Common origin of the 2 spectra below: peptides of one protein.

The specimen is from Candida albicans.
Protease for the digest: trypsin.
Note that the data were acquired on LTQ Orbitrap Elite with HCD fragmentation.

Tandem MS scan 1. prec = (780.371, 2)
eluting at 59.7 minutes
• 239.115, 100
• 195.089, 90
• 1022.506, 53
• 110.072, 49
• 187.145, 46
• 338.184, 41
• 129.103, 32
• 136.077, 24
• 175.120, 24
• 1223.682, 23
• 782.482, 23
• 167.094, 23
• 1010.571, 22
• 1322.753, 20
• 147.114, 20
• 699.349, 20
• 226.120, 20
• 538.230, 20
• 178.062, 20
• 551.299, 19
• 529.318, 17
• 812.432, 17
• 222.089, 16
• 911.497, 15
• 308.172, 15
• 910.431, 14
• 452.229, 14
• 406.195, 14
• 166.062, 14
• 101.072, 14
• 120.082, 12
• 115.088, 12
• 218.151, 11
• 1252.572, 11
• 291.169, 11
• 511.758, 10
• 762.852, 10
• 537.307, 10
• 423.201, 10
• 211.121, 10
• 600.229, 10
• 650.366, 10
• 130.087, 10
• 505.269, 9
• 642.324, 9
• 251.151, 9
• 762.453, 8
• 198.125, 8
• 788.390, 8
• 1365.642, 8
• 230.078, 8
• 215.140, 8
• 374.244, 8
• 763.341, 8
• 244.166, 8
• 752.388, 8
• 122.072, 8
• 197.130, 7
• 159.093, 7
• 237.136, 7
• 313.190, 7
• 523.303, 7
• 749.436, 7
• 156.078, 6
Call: GHLDDPHNQEIER (0.99)
Marked peaks:
• 239.115, 100 (?)
• 195.089, 90 (b2)
• 1022.506, 53 (y8)
• 110.072, 49 (immonium H)
• 187.145, 46 (?)
• 338.184, 41 (?)
• 129.103, 32 (?)
• 136.077, 24 (?)
• 175.120, 24 (y1)
• 1223.682, 23 (?)
• 782.482, 23 (?)
• 167.094, 23 (a2)
• 1010.571, 22 (?)
• 1322.753, 20 (?)
• 147.114, 20 (?)
• 699.349, 20 (?)
• 226.120, 20 (?)
• 538.230, 20 (b5)
• 178.062, 20 (?)
• 551.299, 19 (?)
• 529.318, 17 (?)
• 812.432, 17 (?)
• 222.089, 16 (?)
• 911.497, 15 (?)
• 308.172, 15 (b3)
• 910.431, 14 (?)
• 452.229, 14 (?)
• 406.195, 14 (?)
• 166.062, 14 (?)
• 101.072, 14 (immonium Q)
• 120.082, 12 (?)
• 115.088, 12 (?)
• 218.151, 11 (?)
• 1252.572, 11 (y10)
• 291.169, 11 (?)
• 511.758, 10 (y8(2+))
• 762.852, 10 (?)
• 537.307, 10 (?)
• 423.201, 10 (b4)
• 211.121, 10 (?)
• 600.229, 10 (?)
• 650.366, 10 (?)
• 130.087, 10 (?)
• 505.269, 9 (?)
• 642.324, 9 (?)
• 251.151, 9 (?)
• 762.453, 8 (?)
• 198.125, 8 (?)
• 788.390, 8 (y6)
• 1365.642, 8 (y11)
• 230.078, 8 (?)
• 215.140, 8 (?)
• 374.244, 8 (?)
• 763.341, 8 (?)
• 244.166, 8 (?)
• 752.388, 8 (?)
• 122.072, 8 (?)
• 197.130, 7 (?)
• 159.093, 7 (?)
• 237.136, 7 (?)
• 313.190, 7 (?)
• 523.303, 7 (?)
• 749.436, 7 (?)
• 156.078, 6 (?)

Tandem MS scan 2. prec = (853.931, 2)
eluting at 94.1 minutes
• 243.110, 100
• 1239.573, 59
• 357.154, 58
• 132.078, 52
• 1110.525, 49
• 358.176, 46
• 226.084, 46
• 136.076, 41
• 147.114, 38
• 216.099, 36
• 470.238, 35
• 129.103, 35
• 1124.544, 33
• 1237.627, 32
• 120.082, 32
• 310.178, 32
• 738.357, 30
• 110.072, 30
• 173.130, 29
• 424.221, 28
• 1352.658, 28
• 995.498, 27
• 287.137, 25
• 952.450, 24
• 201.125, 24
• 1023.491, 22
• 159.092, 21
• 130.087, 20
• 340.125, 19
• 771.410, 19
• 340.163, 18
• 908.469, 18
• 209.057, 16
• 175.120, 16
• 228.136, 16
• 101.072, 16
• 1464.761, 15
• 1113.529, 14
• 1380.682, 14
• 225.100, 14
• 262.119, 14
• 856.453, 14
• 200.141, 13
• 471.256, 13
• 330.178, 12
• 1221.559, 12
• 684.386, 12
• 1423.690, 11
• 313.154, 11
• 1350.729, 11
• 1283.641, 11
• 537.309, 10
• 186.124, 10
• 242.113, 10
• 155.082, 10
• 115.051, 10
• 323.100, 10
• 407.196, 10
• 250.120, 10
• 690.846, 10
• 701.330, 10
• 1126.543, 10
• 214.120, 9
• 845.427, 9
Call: NQNLLESHSFINYK (0.99)
Marked peaks:
• 243.110, 100 (b2)
• 1239.573, 59 (?)
• 357.154, 58 (b3)
• 132.078, 52 (?)
• 1110.525, 49 (?)
• 358.176, 46 (?)
• 226.084, 46 (b2-NH3)
• 136.076, 41 (immonium Y)
• 147.114, 38 (y1)
• 216.099, 36 (?)
• 470.238, 35 (b4)
• 129.103, 35 (y1-H2O)
• 1124.544, 33 (y9)
• 1237.627, 32 (y10)
• 120.082, 32 (immonium F)
• 310.178, 32 (y2)
• 738.357, 30 (?)
• 110.072, 30 (immonium H)
• 173.130, 29 (?)
• 424.221, 28 (y3)
• 1352.658, 28 (?)
• 995.498, 27 (y8)
• 287.137, 25 (?)
• 952.450, 24 (?)
• 201.125, 24 (?)
• 1023.491, 22 (b9)
• 159.092, 21 (?)
• 130.087, 20 (y1-NH3)
• 340.125, 19 (b3-NH3)
• 771.410, 19 (y6)
• 340.163, 18 (?)
• 908.469, 18 (y7)
• 209.057, 16 (?)
• 175.120, 16 (?)
• 228.136, 16 (internal NL)
• 101.072, 16 (immonium Q)
• 1464.761, 15 (y12)
• 1113.529, 14 (?)
• 1380.682, 14 (?)
• 225.100, 14 (b2-H2O)
• 262.119, 14 (?)
• 856.453, 14 (?)
• 200.141, 13 (internal NL-CO)
• 471.256, 13 (?)
• 330.178, 12 (?)
• 1221.559, 12 (?)
• 684.386, 12 (?)
• 1423.690, 11 (?)
• 313.154, 11 (?)
• 1350.729, 11 (?)
• 1283.641, 11 (b11)
• 537.309, 10 (y4)
• 186.124, 10 (?)
• 242.113, 10 (?)
• 155.082, 10 (?)
• 115.051, 10 (?)
• 323.100, 10 (?)
• 407.196, 10 (y3-NH3)
• 250.120, 10 (?)
• 690.846, 10 (?)
• 701.330, 10 (?)
• 1126.543, 10 (?)
• 214.120, 9 (?)
• 845.427, 9 (precursor-NH3(2+))

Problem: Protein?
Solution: Aconitate hydratase, mitochondrial (ACO1, P82611).

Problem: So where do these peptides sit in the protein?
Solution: NQNLLESHSFINYK (30-43), GHLDDPHNQEIER (69-81).

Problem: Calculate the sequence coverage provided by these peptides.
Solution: They cover 3% of the protein, 27 of its 777 residues.